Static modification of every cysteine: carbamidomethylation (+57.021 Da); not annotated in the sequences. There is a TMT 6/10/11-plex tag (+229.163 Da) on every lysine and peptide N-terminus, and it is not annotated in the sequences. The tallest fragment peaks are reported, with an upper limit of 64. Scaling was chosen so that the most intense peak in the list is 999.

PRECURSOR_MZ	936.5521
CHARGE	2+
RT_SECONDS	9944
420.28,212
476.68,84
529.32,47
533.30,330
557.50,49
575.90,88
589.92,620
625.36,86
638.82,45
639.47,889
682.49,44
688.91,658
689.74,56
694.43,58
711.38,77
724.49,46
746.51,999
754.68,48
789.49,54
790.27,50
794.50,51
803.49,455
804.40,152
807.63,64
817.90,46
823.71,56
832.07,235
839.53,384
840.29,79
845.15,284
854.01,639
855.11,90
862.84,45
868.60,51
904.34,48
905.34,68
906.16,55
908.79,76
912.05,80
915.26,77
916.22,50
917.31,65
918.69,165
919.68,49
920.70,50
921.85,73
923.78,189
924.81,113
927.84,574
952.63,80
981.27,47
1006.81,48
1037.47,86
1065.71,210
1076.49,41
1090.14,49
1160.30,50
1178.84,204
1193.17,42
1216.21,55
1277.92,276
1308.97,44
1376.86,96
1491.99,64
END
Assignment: HKDIILVVDNTF (firm, 99%)
Formula: C81[13C]8H144N18[15N]2O23; Intensity explained: 64%; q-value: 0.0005; Protein match: Cystathionine gamma-lyase (Cth, P18757); Organism: Rattus norvegicus; Observed mass: 1871.090 Da; Termini: one end was not made by the enzyme
Ion assignments: b6^2 589.92 | b7^2 639.47 | b8^2 688.91 | y6 694.43 | b2 724.49 | b9^2 746.51 | y7-H2O 789.49 | b10^2 803.49 | b3 839.53 | b11-H2O^2 845.15 | b11^2 854.01 | p-H2O^2 927.84 | b4 952.63 | b5 1065.71 | b6 1178.84 | b7 1277.92 | b8 1376.86 | b9 1491.99

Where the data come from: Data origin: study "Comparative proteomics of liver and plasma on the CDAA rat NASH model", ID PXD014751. The sample analysed here came from Rattus norvegicus. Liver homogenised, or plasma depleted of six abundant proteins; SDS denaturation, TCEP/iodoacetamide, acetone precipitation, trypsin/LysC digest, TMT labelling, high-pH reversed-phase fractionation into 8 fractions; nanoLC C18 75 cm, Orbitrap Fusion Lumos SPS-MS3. The sample: strain: Han Wistar (RjHan:WI); time: 12 weeks on diet; diet: CDAA and CSAA animals mixed in one TMT plex. enzyme=trypsin. Measured on Orbitrap Fusion Lumos (CID). Fragment m/z values are accurate only to about 0.5.